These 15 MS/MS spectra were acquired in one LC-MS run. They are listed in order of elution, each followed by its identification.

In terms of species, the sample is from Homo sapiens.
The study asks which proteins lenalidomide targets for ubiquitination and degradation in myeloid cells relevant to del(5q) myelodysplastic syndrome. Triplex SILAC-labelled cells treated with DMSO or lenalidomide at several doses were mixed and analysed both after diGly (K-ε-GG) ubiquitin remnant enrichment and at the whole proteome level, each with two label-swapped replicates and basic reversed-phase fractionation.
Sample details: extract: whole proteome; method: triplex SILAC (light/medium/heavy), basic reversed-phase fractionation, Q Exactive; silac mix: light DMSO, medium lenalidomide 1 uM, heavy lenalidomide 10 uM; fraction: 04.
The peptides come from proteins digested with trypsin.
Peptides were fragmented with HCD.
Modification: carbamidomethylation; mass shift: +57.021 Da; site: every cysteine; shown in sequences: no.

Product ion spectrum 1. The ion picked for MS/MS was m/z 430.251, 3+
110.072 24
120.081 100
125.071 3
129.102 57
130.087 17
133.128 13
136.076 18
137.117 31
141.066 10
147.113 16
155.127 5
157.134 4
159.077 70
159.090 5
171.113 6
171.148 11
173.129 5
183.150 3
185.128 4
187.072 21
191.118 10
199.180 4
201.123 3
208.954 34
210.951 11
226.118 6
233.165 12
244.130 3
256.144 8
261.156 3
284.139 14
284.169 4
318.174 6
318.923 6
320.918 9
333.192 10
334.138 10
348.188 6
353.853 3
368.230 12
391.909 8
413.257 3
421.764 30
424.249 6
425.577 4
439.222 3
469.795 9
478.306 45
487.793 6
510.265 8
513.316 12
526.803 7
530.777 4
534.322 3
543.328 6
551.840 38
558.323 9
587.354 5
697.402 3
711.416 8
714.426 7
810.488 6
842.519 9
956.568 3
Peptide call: DAFLKRPISNK
Match confidence: 0.99
Chemical formula: C58H97N17O16
Explained intensity: 59%
Cleavages seen: 9 of 10
Source protein: Box C/D snoRNA protein 1 (ZNHIT6, Q9NWK9)
Interpreted peaks: 120.081 = imm F, 159.077 = a2, 129.102 = y1-H2O, 478.306 = y8++, 551.840 = y9++, 421.764 = y7++, 187.072 = b2, 130.087 = y1-NH3, 147.113 = y1, 368.230 = y9+++, 334.138 = b3, 842.519 = y7, 469.795 = y8-NH3++, 558.323 = y5, 391.909 = y10+++, 714.426 = y6, 543.328 = y9-NH3++, 424.249 = parent-H2O+++, 348.188 = y3, 587.354 = y10++, 173.129 = int. IS-CO, 697.402 = y6-NH3, 201.123 = int. IS, 261.156 = y2, 244.130 = y2-NH3

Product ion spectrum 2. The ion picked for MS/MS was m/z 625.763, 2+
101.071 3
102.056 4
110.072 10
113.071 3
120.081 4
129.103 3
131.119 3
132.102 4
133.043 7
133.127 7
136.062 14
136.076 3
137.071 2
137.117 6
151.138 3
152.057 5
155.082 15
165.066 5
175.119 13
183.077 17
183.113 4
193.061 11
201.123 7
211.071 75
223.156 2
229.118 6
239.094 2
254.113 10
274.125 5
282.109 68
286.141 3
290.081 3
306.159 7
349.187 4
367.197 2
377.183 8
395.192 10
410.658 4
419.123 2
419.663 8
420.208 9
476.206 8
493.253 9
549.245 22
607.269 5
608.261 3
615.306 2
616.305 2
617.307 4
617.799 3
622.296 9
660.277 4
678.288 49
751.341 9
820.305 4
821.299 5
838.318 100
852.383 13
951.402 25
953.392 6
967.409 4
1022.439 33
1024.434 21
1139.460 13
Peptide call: [+42.0106]-EGALCEENMR
Match confidence: 0.99
Chemical formula: C48H79N15O20S2
Explained intensity: 62%
Cleavages seen: 7 of 9
Source protein: Elongation factor 2 (EEF2, P13639)
Interpreted peaks: 838.318 = y6, 211.071 = b2-H2O, 282.109 = b3-H2O, 678.288 = y5, 1022.439 = y8, 951.402 = y7, 549.245 = y4, 175.119 = y1, 395.192 = b4-H2O, 476.206 = y7++, 419.663 = y6++, 133.043 = imm C(cam), 306.159 = y2, 821.299 = y6-NH3, 102.056 = imm E, 820.305 = y6-H2O, 660.277 = y5-H2O, 410.658 = y6-H2O++, 290.081 = int. CE, 419.123 = int. CEE

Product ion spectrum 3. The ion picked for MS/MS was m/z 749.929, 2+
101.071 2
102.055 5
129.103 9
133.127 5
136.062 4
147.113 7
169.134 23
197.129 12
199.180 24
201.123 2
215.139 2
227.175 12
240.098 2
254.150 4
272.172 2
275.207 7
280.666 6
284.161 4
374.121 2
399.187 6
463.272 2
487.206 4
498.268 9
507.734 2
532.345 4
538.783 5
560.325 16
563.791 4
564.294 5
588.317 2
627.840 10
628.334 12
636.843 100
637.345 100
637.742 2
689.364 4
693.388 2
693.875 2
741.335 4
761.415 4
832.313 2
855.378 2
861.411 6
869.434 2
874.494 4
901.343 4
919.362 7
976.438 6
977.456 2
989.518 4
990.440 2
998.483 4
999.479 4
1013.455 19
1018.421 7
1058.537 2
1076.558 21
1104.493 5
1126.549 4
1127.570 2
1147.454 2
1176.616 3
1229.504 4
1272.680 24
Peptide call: LIPVSDINDKEKK
Match confidence: 0.99
Chemical formula: C66H115N17O22
Explained intensity: 70%
Cleavages seen: 10 of 12
Source protein: Amidophosphoribosyltransferase (PPAT, Q06203)
Interpreted peaks: 637.345 = y11++ isotope, 636.843 = y11++, 199.180 = a2, 1272.680 = y11, 169.134 = int. PV-CO, 1076.558 = y9, 628.334 = y11-NH3++, 227.175 = b2, 197.129 = int. PV, 627.840 = y11-H2O++, 129.103 = y1-H2O, 147.113 = y1, 275.207 = y2, 399.187 = int. PVSD, 102.055 = imm E, 538.783 = y9++, 989.518 = y8, 874.494 = y7, 761.415 = y6, 532.345 = y4, 284.161 = int. PVS, 693.388 = y12++, 588.317 = y10++

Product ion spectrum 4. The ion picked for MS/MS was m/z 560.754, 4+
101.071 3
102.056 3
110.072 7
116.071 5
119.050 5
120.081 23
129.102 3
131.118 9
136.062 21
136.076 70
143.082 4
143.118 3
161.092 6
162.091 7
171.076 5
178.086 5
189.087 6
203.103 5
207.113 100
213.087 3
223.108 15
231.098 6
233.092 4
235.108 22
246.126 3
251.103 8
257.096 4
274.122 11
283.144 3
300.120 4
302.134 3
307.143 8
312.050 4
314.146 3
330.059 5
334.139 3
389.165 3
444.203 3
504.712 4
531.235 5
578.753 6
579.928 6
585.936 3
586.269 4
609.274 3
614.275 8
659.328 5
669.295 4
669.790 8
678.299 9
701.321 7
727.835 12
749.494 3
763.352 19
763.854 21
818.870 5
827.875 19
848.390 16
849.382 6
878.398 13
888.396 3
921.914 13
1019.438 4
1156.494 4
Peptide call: SFYSTEAVQAHMNDKSHCK
Match confidence: 0.99
Chemical formula: C94H142N28O32S2
Explained intensity: 77%
Cleavages seen: 15 of 18
Source protein: Cytoplasmic 60S subunit biogenesis factor ZNF622 (ZNF622, Q969S3)
Interpreted peaks: 207.113 = a2, 136.076 = imm Y, 120.081 = imm F, 235.108 = b2, 763.854 = y13++ isotope, 827.875 = y14++, 763.352 = y13++, 223.108 = int. YS-CO, 878.398 = y15++, 921.914 = y16++, 727.835 = y12++, 678.299 = y11++, 251.103 = int. YS, 307.143 = y2, 614.275 = y10++, 669.790 = y11-NH3++, 110.072 = imm H, 189.087 = int. ST, 231.098 = int. TE, 578.753 = y9++, 161.092 = int. ST-CO, 171.076 = int. ST-H2O, 818.870 = y14-H2O++, 203.103 = int. TE-CO, 531.235 = y4, 659.328 = y5, 669.295 = y17+++, 1019.438 = y8, 586.269 = y15+++ isotope, 1156.494 = y9, 233.092 = int. YS-H2O, 888.396 = y7, 444.203 = y3, 302.134 = int. TEA, 389.165 = int. STEA, 102.056 = imm E, 585.936 = y15+++, 213.087 = int. TE-H2O, 101.071 = imm Q, 129.102 = y1-H2O

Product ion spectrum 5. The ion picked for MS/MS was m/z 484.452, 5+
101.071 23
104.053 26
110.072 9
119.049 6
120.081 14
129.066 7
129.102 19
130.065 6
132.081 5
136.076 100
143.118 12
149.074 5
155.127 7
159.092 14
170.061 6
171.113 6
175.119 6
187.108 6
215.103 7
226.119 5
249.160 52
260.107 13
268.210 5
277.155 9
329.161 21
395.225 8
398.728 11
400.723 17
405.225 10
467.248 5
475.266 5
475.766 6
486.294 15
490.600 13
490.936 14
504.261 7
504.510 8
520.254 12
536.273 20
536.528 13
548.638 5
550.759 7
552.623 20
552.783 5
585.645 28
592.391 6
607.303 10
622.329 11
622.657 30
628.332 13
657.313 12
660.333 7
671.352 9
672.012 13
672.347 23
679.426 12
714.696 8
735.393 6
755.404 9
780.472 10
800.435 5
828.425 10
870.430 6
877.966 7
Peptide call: YLGAMQVADKKIEGEKHDMVR
Match confidence: 0.99
Chemical formula: C104H172N30O32S2
Explained intensity: 60%
Cleavages seen: 12 of 20
Source protein: Beta-catenin-like protein 1 (CTNNBL1, Q8WYA6)
Interpreted peaks: 136.076 = imm Y, 249.160 = a2, 585.645 = y15+++, 104.053 = imm M, 672.347 = b18+++ isotope, 101.071 = imm Q, 329.161 = y5++, 552.623 = y14+++, 490.936 = y12+++ isotope, 672.012 = b18+++, 260.107 = int. MQ, 490.600 = y12+++, 628.332 = y16+++, 657.313 = y5, 143.118 = int. LG-CO, 520.254 = y4, 607.303 = y10++, 828.425 = y14++, 405.225 = y3, 277.155 = b2, 671.352 = y11++, 110.072 = imm H, 714.696 = y19+++, 877.966 = y15++, 550.759 = y9++, 129.066 = int. GA, 735.393 = y12++, 175.119 = y1, 171.113 = int. LG

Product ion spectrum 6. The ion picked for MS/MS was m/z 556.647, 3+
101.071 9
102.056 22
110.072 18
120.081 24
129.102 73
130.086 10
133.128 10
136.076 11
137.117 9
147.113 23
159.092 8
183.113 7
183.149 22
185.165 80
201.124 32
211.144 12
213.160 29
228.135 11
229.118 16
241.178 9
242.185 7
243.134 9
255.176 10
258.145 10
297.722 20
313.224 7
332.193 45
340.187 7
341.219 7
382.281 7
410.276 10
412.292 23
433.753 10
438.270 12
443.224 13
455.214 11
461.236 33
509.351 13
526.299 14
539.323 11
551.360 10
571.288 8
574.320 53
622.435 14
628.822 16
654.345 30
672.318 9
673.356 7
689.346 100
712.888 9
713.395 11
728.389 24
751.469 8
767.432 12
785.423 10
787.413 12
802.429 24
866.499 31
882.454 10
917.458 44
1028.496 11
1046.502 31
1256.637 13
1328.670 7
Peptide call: VIKAPIEDLDLEGQK
Match confidence: 0.99
Chemical formula: C74H126N18O25
Explained intensity: 75%
Cleavages seen: 11 of 14
Source protein: Triple functional domain protein (TRIO, O75962)
Interpreted peaks: 689.346 = y6, 185.165 = a2, 129.102 = y1-H2O, 574.320 = y5, 332.193 = y3, 917.458 = y8, 461.236 = y4, 201.124 = int. DL-CO, 1046.502 = y9, 866.499 = b8, 213.160 = b2, 728.389 = y13++, 802.429 = y7, 147.113 = y1, 412.292 = b4, 183.149 = int. PI-CO, 102.056 = imm E, 229.118 = int. DL, 628.822 = y11++, 622.435 = b6, 443.224 = y4-H2O, 1256.637 = y11, 211.144 = int. PI, 1028.496 = y9-H2O, 455.214 = int. PIED, 130.086 = y1-NH3, 433.753 = b8++, 255.176 = b5++, 258.145 = y2-NH3, 410.276 = int. IKAP, 101.071 = imm Q, 672.318 = y6-NH3, 243.134 = int. IE, 751.469 = b7, 571.288 = y10-H2O++, 242.185 = int. IK, 340.187 = int. PIE, 313.224 = int. IKA

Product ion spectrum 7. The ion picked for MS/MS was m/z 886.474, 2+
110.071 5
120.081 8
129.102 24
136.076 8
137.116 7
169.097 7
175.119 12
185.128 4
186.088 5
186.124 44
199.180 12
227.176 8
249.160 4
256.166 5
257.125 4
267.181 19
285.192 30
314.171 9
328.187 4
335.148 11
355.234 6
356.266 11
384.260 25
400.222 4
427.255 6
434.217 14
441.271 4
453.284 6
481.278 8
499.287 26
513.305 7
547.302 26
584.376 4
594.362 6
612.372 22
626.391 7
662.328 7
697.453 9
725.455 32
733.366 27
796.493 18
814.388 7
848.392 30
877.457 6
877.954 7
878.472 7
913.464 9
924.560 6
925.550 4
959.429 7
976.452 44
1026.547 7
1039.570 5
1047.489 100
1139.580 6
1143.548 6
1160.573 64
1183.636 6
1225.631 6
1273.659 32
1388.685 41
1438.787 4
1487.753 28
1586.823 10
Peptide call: GKVVDLLAQDADIVCR
Match confidence: 0.99
Chemical formula: C75H130N22O25S
Explained intensity: 81%
Cleavages seen: 14 of 15
Source protein: Adenylosuccinate synthetase isozyme 2 (ADSS2, P30520)
Interpreted peaks: 1047.489 = y9, 1160.573 = y10, 186.124 = b2, 976.452 = y8, 1388.685 = y12, 1273.659 = y11, 725.455 = b7, 285.192 = b3, 848.392 = y7, 1487.753 = y13, 733.366 = y6, 499.287 = b5, 547.302 = y4, 384.260 = b4, 612.372 = b6, 267.181 = b3-H2O, 796.493 = b8, 434.217 = y3, 199.180 = int. LL-CO, 175.119 = y1, 356.266 = a4, 335.148 = y2, 1586.823 = y14, 314.171 = int. VVD, 227.176 = int. LL, 481.278 = b5-H2O, 959.429 = y8-NH3, 662.328 = y5, 877.954 = parent-NH3++, 169.097 = b2-NH3, 1143.548 = y10-NH3, 594.362 = b6-H2O, 427.255 = int. VVDL, 1039.570 = b10, 441.271 = int. VDLL, 185.128 = int. LA, 328.187 = int. VDL, 584.376 = a6

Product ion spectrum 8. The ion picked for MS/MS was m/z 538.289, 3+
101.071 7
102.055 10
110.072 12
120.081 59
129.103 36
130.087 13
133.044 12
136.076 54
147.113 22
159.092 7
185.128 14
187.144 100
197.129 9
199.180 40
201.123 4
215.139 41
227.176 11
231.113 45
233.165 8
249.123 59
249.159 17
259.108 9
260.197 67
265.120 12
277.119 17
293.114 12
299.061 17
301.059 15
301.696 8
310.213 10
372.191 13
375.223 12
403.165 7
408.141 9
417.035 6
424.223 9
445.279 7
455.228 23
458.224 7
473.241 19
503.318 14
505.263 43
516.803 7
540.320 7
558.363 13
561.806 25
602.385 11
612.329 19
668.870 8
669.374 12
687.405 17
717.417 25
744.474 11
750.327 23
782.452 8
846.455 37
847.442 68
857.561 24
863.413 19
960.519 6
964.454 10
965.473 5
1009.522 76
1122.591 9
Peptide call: EFLTIYEDVKDLK
Match confidence: 0.99
Chemical formula: C75H117N15O24
Explained intensity: 64%
Cleavages seen: 11 of 12
Source protein: Natural killer cell receptor 2B4 (CD244, Q9BZW8)
Interpreted peaks: 187.144 = int. LT-CO, 1009.522 = y8, 260.197 = y2, 249.123 = a2, 120.081 = imm F, 136.076 = imm Y, 505.263 = y8++, 215.139 = int. LT, 846.455 = y7, 129.103 = y1-H2O, 561.806 = y9++, 717.417 = y6, 147.113 = y1, 473.241 = b4-H2O, 612.329 = y10++, 277.119 = b2, 503.318 = y4, 130.087 = y1-NH3, 372.191 = b3-H2O, 669.374 = y11++ isotope, 375.223 = y3, 293.114 = int. YE, 265.120 = int. YE-CO, 602.385 = y5, 102.055 = a1, 197.129 = int. LT-H2O, 259.108 = b2-H2O, 1122.591 = y9, 408.141 = int. YED, 668.870 = y11++, 301.696 = y5++, 458.224 = int. DVKD

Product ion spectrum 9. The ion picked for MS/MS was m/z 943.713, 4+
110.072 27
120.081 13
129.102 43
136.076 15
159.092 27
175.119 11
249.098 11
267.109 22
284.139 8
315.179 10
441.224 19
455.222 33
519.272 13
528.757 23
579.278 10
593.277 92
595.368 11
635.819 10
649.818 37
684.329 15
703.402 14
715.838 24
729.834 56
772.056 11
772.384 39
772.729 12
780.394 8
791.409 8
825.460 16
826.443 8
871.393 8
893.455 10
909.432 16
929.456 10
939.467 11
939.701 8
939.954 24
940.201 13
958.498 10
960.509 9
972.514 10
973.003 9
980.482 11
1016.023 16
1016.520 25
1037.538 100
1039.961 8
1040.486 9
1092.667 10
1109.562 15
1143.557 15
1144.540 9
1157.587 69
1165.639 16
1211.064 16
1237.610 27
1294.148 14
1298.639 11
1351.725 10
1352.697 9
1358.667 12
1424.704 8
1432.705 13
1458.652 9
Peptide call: LRQENMHFEICPWSSYLTGAWKPDTEHAVIR
Match confidence: 0.99
Chemical formula: C169H251N47O48S2
Explained intensity: 70%
Cleavages seen: 15 of 30
Source protein: Adenosine deaminase (ADA, P00813)
Interpreted peaks: 1037.538 = y9, 593.277 = b9++, 1157.587 = y20++, 729.834 = b11++, 772.384 = b6, 649.818 = b10++, 455.222 = b7++, 159.092 = imm W, 1237.610 = y21++, 110.072 = imm H, 1016.520 = y18++ isotope, 528.757 = b8++, 267.109 = int. EH, 1165.639 = y10, 1016.023 = y18++, 1211.064 = b20++, 909.432 = b7, 825.460 = y7, 136.076 = imm Y, 1294.148 = y22++, 519.272 = y9++, 120.081 = imm F, 1358.667 = y23++, 1298.639 = b10, 249.098 = int. EH-H2O, 772.056 = y20+++, 939.467 = parent-NH3++++, 595.368 = y5, 175.119 = y1, 972.514 = y17++, 315.179 = int. WK, 1351.725 = y11, 1458.652 = b11, 1039.961 = b16++, 871.393 = b13++, 284.139 = int. PW

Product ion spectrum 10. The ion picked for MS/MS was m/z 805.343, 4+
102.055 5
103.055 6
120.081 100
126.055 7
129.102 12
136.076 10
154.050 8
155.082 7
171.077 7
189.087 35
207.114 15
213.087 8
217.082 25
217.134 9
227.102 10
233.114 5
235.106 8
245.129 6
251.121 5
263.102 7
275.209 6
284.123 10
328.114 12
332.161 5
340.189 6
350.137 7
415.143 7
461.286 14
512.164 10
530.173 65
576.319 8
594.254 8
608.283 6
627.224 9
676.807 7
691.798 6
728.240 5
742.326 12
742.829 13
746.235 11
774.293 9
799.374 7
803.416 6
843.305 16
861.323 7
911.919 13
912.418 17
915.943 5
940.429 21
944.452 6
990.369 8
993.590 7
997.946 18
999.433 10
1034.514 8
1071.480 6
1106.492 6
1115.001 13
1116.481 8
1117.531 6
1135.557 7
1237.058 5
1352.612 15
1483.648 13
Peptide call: SEPDDSDPFSFDGPEIMGCTGCQIDWKK
Match confidence: 0.99
Chemical formula: C137H200N34O50S3
Explained intensity: 81%
Cleavages seen: 15 of 27
Source protein: Nucleosome assembly protein 1-like 1 (NAP1L1, P55209)
Interpreted peaks: 120.081 = imm F, 530.173 = int. PDDSD, 189.087 = a2, 217.082 = b2, 940.429 = y16++, 997.946 = y17++, 912.418 = y15++ isotope, 843.305 = b8, 1352.612 = y11, 207.114 = int. FS-CO, 461.286 = y3, 742.829 = y12++ isotope, 911.919 = y15++, 1483.648 = y12, 1115.001 = y19++, 129.102 = y1-H2O, 328.114 = int. PDD, 742.326 = y12++, 227.102 = int. EP, 284.123 = int. GPE, 217.134 = int. PF-CO, 627.224 = int. PDDSDP, 1034.514 = y8, 576.319 = y4, 235.106 = int. FS, 990.369 = b9, 594.254 = int. PFSFD, 213.087 = int. PD, 1135.557 = y9, 263.102 = int. FD, 676.807 = y11++, 155.082 = int. GP, 350.137 = int. SFD, 275.209 = y2, 245.129 = int. PF, 340.189 = int. PEI, 608.283 = y15+++, 1071.480 = y18++, 1117.531 = y9-H2O, 1106.492 = y19-NH3++, 728.240 = b7-H2O, 1237.058 = y21++, 102.055 = imm E, 332.161 = int. PFS

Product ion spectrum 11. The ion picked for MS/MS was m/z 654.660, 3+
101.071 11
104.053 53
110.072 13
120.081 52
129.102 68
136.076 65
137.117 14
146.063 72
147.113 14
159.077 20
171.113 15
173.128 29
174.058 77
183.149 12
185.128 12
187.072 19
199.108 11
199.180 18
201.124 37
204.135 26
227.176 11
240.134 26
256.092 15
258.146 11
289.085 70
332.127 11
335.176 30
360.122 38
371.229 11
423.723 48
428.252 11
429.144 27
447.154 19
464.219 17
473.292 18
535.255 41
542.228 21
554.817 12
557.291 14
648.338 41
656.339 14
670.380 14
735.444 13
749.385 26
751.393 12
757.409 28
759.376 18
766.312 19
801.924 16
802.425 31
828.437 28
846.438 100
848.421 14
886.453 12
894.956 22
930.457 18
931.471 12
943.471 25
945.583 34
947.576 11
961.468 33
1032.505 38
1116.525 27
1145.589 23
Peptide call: [+42.0106]-MDASLEKIADPTLAEMGK
Match confidence: 0.99
Chemical formula: C83H140N20O30S2
Explained intensity: 69%
Cleavages seen: 15 of 17
Interpreted peaks: 846.438 = y8, 174.058 = b1, 146.063 = a1, 289.085 = b2, 129.102 = y1-H2O, 104.053 = imm M, 423.723 = y8++, 535.255 = y5, 648.338 = y6, 360.122 = b3, 1032.505 = y10, 201.124 = int. SL, 961.468 = y9, 335.176 = y3, 173.128 = int. SL-CO, 429.144 = b4-H2O, 1116.525 = b10, 240.134 = int. EK-H2O, 204.135 = y2, 749.385 = y7, 1145.589 = y11, 894.956 = y17++, 542.228 = b5-H2O, 159.077 = int. AS, 187.072 = int. DA, 447.154 = b4, 930.457 = b8, 464.219 = y4, 801.924 = y15++, 171.113 = int. PT-CO, 147.113 = y1, 185.128 = int. IA, 371.229 = int. LEK, 258.146 = int. EK, 332.127 = a3, 428.252 = int. KIAD, 199.108 = int. PT

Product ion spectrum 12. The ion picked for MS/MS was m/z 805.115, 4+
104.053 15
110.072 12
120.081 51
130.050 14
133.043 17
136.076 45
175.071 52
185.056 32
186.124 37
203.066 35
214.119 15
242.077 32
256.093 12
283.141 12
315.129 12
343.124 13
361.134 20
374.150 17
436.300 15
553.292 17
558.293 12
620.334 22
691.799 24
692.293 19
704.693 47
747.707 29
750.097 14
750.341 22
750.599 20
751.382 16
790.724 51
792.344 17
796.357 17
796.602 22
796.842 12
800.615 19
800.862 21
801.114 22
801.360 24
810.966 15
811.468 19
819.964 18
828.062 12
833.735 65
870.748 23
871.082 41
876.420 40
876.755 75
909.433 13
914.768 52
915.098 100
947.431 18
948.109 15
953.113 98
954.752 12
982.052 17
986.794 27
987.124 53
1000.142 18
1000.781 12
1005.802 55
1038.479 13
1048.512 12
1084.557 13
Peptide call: DSGTDDQEEEPLERDFDRFIGATANFSR
Match confidence: 0.90
Chemical formula: C135H201N39O53
Explained intensity: 60%
Cleavages seen: 11 of 27
Source protein: Ribonuclease H2 subunit C (RNASEH2C, Q8TDP1)
Interpreted peaks: 915.098 = y23+++ isotope, 953.113 = y24+++, 876.755 = y22+++ isotope, 833.735 = y21+++, 1005.802 = y26+++, 987.124 = y25+++ isotope, 175.071 = a2, 914.768 = y23+++, 790.724 = y20+++, 120.081 = imm F, 704.693 = y18+++, 876.420 = y22+++, 203.066 = b2, 185.056 = b2-H2O, 242.077 = b3-H2O, 747.707 = y19+++, 986.794 = y25+++, 801.360 = parent-NH3++++ 2nd isotope, 801.114 = parent-NH3++++ isotope, 620.334 = y11++, 800.862 = parent-NH3++++, 361.134 = b4, 800.615 = parent-H2O++++, 751.382 = y13++, 343.124 = b4-H2O

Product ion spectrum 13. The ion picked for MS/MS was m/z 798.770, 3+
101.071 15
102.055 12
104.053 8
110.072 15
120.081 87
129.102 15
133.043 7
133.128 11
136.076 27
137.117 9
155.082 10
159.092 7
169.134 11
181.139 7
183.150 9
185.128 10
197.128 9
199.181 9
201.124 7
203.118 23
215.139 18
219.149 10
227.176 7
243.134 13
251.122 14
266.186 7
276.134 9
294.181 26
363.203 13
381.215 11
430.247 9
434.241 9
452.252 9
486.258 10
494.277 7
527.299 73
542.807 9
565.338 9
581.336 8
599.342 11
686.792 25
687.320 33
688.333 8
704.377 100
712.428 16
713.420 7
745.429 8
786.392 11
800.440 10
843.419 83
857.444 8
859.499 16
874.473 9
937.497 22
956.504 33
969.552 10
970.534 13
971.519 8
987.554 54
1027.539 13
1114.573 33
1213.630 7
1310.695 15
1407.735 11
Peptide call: IEDKLLFQPPVSALGVCPPWK
Match confidence: 0.99
Chemical formula: C113H176N26O29S
Explained intensity: 75%
Cleavages seen: 16 of 20
Source protein: Protein NYNRIN (NYNRIN, Q9P2P1)
Interpreted peaks: 704.377 = y13++, 120.081 = imm F, 843.419 = y7, 527.299 = y4, 987.554 = b8, 687.320 = y5, 1114.573 = y10, 956.504 = y8, 294.181 = int. PPV, 215.139 = a2, 712.428 = b6, 859.499 = b7, 129.102 = y1-H2O, 101.071 = imm Q, 1310.695 = y12, 970.534 = b8-NH3, 243.134 = b2, 1027.539 = y9, 102.055 = imm E, 599.342 = b5, 169.134 = int. PV-CO, 381.215 = int. PPVS, 1407.735 = y13, 786.392 = y6, 486.258 = b4, 969.552 = b8-H2O, 185.128 = int. AL, 430.247 = y3, 542.807 = b9++, 452.252 = int. PPVSA, 197.128 = int. PV, 276.134 = int. FQ, 565.338 = int. PPVSAL, 199.181 = int. LL-CO, 581.336 = b5-H2O, 159.092 = imm W, 1213.630 = y11, 133.043 = imm C(cam), 494.277 = b8++, 227.176 = int. LL

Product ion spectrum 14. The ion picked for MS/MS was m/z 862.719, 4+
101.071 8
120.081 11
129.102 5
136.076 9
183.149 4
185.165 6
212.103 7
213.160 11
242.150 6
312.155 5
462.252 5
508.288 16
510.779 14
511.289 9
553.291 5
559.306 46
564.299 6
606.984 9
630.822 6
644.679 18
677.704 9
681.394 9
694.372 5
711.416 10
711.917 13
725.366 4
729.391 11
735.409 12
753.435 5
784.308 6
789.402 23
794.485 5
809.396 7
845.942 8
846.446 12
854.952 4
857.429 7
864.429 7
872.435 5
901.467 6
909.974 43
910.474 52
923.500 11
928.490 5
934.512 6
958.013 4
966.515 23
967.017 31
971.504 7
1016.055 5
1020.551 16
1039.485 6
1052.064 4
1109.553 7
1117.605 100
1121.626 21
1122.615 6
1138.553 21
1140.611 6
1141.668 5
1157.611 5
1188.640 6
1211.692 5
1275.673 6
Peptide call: HGTLVWDTEVKPVDLQLVAASAPPPFSGAAFVK
Match confidence: 0.90
Chemical formula: C161H247N39O45
Explained intensity: 72%
Cleavages seen: 15 of 32
Source protein: Caspase recruitment domain-containing protein 8 (CARD8, Q9Y2G2)
Interpreted peaks: 1117.605 = y11, 910.474 = b16++ isotope, 559.306 = y11++, 909.974 = b16++, 967.017 = b17++ isotope, 789.402 = b14++, 966.515 = b17++, 1138.553 = b10, 644.679 = b17+++, 508.288 = b5, 1020.551 = y10, 510.779 = y10++, 846.446 = b15++ isotope, 120.081 = imm F, 213.160 = int. LV, 923.500 = y9, 606.984 = b16+++, 677.704 = b18+++, 101.071 = imm Q, 845.942 = b15++, 809.396 = b7, 901.467 = b16-NH3++, 1275.673 = y13, 564.299 = b15+++, 185.165 = int. LV-CO, 1039.485 = b9, 1188.640 = y12, 242.150 = int. LQ, 129.102 = y1-H2O, 1016.055 = b18++, 694.372 = b6, 462.252 = y9++, 312.155 = int. PVD, 1157.611 = b22-NH3++

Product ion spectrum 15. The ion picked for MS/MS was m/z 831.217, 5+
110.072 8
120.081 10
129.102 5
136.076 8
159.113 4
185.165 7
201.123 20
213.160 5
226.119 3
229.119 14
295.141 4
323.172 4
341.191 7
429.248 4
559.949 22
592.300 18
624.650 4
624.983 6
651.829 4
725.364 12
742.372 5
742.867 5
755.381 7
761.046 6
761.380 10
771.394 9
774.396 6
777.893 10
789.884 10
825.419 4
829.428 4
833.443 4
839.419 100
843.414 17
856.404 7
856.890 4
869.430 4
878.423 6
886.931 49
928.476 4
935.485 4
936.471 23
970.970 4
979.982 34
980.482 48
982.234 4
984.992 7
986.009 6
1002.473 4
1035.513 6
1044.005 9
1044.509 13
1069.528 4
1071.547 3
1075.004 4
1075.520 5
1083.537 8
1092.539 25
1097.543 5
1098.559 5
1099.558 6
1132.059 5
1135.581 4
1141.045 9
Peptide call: DLFDMKPFEDALRVPPPPQSVSMAEQLRGEPWFHGK
Match confidence: 0.90
Chemical formula: C189H283N49O53S2
Explained intensity: 77%
Cleavages seen: 15 of 35
Source protein: SHC-transforming protein 1 (SHC1, P29353)
Interpreted peaks: 839.419 = b14++, 886.931 = y15++, 980.482 = y17++ isotope, 979.982 = y17++, 1092.539 = y19++, 936.471 = b16++, 559.949 = b14+++, 201.123 = a2, 592.300 = b15+++, 843.414 = y14++, 229.119 = b2, 1044.509 = y18++ isotope, 789.884 = b13++, 761.380 = b20+++ isotope, 120.081 = imm F, 777.893 = y13++, 1044.005 = y18++, 771.394 = y6, 1083.537 = y19-H2O++, 110.072 = imm H, 984.992 = b17++, 341.191 = y3, 878.423 = y15-NH3++, 761.046 = b20+++, 624.983 = b16+++ isotope, 742.867 = y12++ isotope, 1132.059 = b20-H2O++, 129.102 = y1-H2O, 742.372 = y12++, 1097.543 = b19++, 970.970 = y17-H2O++, 323.172 = int. PPQ, 624.650 = b16+++, 226.119 = int. PQ